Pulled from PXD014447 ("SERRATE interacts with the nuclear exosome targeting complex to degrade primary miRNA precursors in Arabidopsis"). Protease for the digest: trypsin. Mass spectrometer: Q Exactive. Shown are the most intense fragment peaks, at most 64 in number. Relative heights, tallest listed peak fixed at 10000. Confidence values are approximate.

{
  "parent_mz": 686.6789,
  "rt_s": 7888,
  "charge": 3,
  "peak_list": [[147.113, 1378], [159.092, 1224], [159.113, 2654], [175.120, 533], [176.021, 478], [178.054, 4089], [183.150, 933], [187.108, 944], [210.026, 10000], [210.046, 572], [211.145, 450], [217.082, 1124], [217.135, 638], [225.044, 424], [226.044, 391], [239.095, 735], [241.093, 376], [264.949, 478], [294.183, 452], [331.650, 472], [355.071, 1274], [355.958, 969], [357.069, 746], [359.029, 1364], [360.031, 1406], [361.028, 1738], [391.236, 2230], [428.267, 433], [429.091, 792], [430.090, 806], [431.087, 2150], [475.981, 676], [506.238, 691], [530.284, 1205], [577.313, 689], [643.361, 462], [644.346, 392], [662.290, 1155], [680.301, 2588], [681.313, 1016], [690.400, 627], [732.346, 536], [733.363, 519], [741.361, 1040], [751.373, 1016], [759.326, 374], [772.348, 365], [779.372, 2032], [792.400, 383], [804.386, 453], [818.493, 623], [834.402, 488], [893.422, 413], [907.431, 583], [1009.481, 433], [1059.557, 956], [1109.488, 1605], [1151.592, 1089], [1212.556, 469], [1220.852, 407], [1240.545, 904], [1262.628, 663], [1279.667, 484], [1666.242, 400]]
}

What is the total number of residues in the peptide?
Number of residues: 17.

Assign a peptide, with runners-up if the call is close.
RFSDSSVQSDMKLWPFK
Estimated confidence: confident

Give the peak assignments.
{"y1": 147.113, "Imm-W": 159.092, "y2": 294.183, "b6-H2O++": 331.650, "y3": 391.236, "internal KLW": 428.267, "b4": 506.238, "y4": 577.313, "b6-H2O": 662.290, "b6": 680.301, "y5": 690.400, "b13-H2O++": 732.346, "b13++": 741.361, "a7": 751.373, "b7": 779.372, "y6": 818.493, "b14++": 834.402, "b8": 907.431, "b10": 1109.488, "y9": 1151.592, "b11": 1240.545, "y10-NH3": 1262.628, "y10": 1279.667}

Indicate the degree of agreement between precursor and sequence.
Theoretical m/z = 686.6753, thus error = +5.3 ppm.

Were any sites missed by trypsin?
n = 2; after R1 and K12.

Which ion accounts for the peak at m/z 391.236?
The peak at m/z 391.236 comes from y3, that is, the last 3 residues (PFK), charge 1+.

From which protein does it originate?
Heat shock 70 kDa protein 1 (HSP70-1, P22953), residues 80 to 96 (shared; other genes: 1).